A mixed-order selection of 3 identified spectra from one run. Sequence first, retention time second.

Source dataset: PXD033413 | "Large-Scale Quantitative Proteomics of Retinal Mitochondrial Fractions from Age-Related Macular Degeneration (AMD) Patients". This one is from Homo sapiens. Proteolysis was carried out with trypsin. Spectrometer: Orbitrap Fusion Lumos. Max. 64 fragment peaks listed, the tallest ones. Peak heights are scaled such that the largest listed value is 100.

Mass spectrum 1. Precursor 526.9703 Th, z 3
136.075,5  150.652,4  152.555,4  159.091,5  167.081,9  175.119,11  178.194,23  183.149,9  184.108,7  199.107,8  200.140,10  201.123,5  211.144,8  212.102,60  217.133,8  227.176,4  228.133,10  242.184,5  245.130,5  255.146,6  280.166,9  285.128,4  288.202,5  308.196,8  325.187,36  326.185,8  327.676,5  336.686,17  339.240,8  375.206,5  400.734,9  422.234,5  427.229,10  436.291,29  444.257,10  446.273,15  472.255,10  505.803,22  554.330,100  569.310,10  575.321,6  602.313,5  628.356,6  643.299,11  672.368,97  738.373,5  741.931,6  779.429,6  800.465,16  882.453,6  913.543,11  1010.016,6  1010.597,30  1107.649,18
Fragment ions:
m/z 175.12: y1 +R
m/z 446.27: y4 +TVA
m/z 575.32: y5 +E
m/z 672.37: y6 +P
m/z 336.69: y6 2+
m/z 800.47: y7 +K
m/z 400.73: y7 2+
m/z 913.54: y8 +L
m/z 1010.60: y9 +P
m/z 505.80: y9 2+
m/z 1107.65: y10 +P
m/z 554.33: y10 2+
m/z 212.10: b2 +PN
m/z 325.19: b3 +L
m/z 472.26: b4 +F
m/z 569.31: b5 +P
m/z 184.11: a2
m/z 444.26: a4
m/z 183.15: int. PL-CO
m/z 200.14: int. NL-CO
m/z 201.12: int. TV
m/z 211.14: int. PL
m/z 217.13: int. FP-CO
m/z 228.13: int. NL
m/z 242.18: int. LK
m/z 245.13: int. FP
m/z 308.20: int. PPL
m/z 339.24: int. PLK
m/z 436.29: int. PPLK
Candidates, best first:
- PNLFPPLKPETVAR, 0.99
Retention time: 106.2 min

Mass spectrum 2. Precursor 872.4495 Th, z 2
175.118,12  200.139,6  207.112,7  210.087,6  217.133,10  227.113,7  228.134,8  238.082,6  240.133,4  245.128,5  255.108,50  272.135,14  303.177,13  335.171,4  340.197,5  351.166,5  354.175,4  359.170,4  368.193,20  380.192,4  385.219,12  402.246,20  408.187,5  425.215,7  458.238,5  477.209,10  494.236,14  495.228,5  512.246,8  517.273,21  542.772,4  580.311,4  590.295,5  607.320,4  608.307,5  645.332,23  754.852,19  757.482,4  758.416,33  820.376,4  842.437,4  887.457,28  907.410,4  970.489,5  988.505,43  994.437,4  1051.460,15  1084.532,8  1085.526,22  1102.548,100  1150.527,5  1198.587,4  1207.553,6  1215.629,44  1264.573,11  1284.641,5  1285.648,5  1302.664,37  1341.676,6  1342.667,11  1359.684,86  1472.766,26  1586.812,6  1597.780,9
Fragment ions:
m/z 175.12: y1 +R
m/z 303.18: y2 +Q
m/z 402.25: y3 +V
m/z 517.27: y4 +D
m/z 645.33: y5 +Q
m/z 758.42: y6 +L
m/z 887.46: y7 +E
m/z 988.51: y8 +T
m/z 1102.55: y9 +N
m/z 1215.63: y10 +I
m/z 1302.66: y11 +S
m/z 1359.68: y12 +G
m/z 1472.77: y13 +L
m/z 1586.81: y14 +N
m/z 272.14: b2 +R(cit)N
m/z 385.22: b3 +L
m/z 1342.67: b12
m/z 970.49: y8-H2O
m/z 1084.53: y9-H2O
m/z 1085.53: y9-NH3
m/z 542.77: y9-H2O 2+
m/z 1285.65: y11-NH3
m/z 1341.68: y12-H2O
m/z 255.11: b2-NH3
m/z 368.19: b3-NH3
m/z 425.22: b4-NH3
m/z 512.25: b5-NH3
m/z 200.14: int. NL-CO
m/z 228.13: int. NL
Candidates, best first:
- R(cit)NLGSINTELQDVQR, 0.90
Retention time: 65.5 min

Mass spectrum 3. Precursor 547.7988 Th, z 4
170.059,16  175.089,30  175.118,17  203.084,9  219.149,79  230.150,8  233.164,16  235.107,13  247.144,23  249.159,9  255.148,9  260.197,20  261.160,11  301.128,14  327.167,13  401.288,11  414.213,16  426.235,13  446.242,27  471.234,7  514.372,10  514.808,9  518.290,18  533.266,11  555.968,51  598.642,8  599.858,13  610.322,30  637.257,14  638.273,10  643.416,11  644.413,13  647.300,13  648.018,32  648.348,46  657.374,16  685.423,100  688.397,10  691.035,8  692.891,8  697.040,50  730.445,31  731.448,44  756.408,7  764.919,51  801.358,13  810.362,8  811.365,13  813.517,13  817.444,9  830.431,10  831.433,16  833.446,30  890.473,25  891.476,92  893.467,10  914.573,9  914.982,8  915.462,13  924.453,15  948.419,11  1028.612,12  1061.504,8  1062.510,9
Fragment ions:
m/z 260.20: y2 +LK
m/z 685.42: y6
m/z 813.52: y7 +K
m/z 914.57: y8 +T
m/z 1028.61: y9 +N
m/z 514.81: y9 2+
m/z 599.86: y11 2+ +GI
m/z 657.37: y12 2+ +N(deam)
m/z 692.89: y13 2+ +A
m/z 764.92: y15 2+ +GS
m/z 833.45: y16 2+ +H
m/z 555.97: y16 3+
m/z 914.98: y17 2+ +Y
m/z 610.32: y17 3+
m/z 648.02: y18 3+ +I
m/z 697.04: y19 3+ +F
m/z 247.14: b2 +VF
m/z 915.46: b17 2+
m/z 756.41: y15-NH3 2+
m/z 219.15: a2
m/z 230.15: int. TK
m/z 233.16: int. FI-CO
m/z 261.16: int. FI
m/z 301.13: int. YH
m/z 327.17: int. PTQ
m/z 414.21: int. IYH
m/z 426.24: int. PTQV
m/z 471.23: int. IYHG
m/z 648.35: y18 3+ isotope
Candidates, best first:
- VFIYHGSAN(deam)GINTKPTQVLK, 0.99
Retention time: 58.1 min